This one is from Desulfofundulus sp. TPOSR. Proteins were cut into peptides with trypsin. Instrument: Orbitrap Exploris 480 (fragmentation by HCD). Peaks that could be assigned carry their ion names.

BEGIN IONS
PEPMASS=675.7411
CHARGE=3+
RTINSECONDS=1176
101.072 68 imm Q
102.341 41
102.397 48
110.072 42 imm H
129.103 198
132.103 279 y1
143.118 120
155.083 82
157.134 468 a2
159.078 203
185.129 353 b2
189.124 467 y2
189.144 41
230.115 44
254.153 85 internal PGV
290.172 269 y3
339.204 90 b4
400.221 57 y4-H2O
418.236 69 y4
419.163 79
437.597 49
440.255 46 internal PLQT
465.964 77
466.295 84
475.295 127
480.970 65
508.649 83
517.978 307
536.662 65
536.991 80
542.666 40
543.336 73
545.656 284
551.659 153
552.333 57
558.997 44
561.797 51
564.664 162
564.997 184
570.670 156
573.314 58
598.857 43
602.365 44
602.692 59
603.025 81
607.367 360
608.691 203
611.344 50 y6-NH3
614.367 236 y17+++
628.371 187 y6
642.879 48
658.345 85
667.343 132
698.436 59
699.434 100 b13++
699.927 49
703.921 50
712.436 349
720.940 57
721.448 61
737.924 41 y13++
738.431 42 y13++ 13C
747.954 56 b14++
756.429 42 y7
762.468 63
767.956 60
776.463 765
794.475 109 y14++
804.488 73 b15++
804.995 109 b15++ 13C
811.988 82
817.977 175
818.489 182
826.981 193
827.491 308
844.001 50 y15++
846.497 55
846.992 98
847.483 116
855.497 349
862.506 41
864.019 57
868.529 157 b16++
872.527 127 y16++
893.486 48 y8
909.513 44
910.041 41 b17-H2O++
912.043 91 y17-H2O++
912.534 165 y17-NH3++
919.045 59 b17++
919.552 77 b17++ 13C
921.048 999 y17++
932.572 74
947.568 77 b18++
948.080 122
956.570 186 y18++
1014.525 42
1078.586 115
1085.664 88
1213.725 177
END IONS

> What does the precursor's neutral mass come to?
The calculation (m/z − 1.00728) × 3 returns 2024.201 Da.

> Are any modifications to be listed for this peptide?
No, there is none to report.

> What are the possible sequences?
IAPGVITRKPVHQPLQTGL, high, 99%